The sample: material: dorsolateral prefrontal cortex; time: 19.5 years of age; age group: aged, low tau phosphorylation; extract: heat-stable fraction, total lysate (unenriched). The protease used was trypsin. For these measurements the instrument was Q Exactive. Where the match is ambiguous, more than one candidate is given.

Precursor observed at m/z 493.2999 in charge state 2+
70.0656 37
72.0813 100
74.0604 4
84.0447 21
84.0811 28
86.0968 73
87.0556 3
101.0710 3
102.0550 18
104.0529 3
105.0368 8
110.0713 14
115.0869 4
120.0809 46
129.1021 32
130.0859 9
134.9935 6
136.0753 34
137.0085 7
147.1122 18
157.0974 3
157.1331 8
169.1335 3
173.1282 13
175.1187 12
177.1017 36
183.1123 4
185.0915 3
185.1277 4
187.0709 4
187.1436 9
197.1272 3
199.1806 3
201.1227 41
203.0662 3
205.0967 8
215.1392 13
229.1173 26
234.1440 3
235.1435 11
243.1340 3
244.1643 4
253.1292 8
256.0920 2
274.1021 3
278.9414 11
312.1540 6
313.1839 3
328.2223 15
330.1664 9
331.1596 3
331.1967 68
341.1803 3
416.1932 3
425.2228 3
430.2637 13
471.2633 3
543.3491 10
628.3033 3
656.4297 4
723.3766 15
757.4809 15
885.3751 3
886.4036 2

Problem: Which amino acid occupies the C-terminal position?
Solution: Lysine, K.

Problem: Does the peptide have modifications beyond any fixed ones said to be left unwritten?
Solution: The answer is no.

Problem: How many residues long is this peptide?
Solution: Residue count: 9.

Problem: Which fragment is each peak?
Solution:
72.0813 → Imm-V
86.0968 → Imm-L/I
331.1967 → y3
201.1227 → a2
70.0656 → Imm-P
129.1021 → y1-H2O
84.0811 → Imm-K-NH3
229.1173 → b2
84.0447 → Imm-E-H2O
147.1122 → y1
102.0550 → Imm-E
757.4809 → y7
328.2223 → internal-TLI
215.1392 → internal-TL
430.2637 → y4
543.3491 → y5
330.1664 → b3
187.1436 → internal-TL-CO
130.0859 → y1-NH3
312.1540 → b3-H2O
74.0604 → Imm-T
656.4297 → y6
234.1440 → y2
197.1272 → internal-VP
169.1335 → internal-VP-CO
157.0974 → internal-PS-CO
313.1839 → y3-H2O
185.0915 → internal-PS

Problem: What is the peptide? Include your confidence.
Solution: VETLIVPSK
Reliability: confident
Not ruled out: -

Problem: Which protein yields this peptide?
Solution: Kinectin 1 (KTN1, A0A1D5R536, Macaca mulatta), residues 181 to 189; number of other genes with the same peptide: 1.

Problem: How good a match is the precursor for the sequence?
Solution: Computed m/z 493.3001, giving -0.3 ppm error.

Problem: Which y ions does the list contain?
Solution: y1, y2, y3, y4, y5, y6 and y7.